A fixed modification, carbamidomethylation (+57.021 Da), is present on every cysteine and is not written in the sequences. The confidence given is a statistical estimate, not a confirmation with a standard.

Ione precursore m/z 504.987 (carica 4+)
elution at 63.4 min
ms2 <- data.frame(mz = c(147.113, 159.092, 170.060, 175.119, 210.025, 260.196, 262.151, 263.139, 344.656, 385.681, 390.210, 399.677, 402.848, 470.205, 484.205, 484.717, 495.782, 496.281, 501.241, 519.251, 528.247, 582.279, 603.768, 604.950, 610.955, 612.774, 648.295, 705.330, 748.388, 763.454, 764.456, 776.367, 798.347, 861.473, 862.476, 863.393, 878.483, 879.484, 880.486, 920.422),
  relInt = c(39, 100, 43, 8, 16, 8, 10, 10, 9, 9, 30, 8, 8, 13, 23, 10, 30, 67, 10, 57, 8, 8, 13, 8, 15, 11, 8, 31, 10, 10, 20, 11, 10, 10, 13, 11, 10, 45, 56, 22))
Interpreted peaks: 175.12 (y1 +R) | 262.15 (y2 +S) | 390.21 (y3 +Q) | 519.25 (y4 +E) | 705.33 (y5 +W) | 776.37 (y6 +A) | 863.39 (y7 +S) | 920.42 (y8 +G) | 610.96 (y17+++) | 501.24 (y4-H2O) | 344.66 (y5-NH3++) | 484.21 (b9-NH3++) | 612.77 (b12-NH3++) | 648.30 (b13-NH3++) | 159.09 (immonium W)
Match: WSGSASR(+0.98)NHLGSAWEQSR
Chance of being right: 0.45
Runners-up: WSGSASRN(+0.98)HLGSAWEQSR (0.40)
Positional isomers that this scan does not fully resolve.
Protein's organism: Homo sapiens
Precursor neutral mass: 2015.919 Da

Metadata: Source species: Homo sapiens. Sample details: material: reconstructed human epidermis. Digestion: trypsin. Acquisition was done on Q Exactive HF.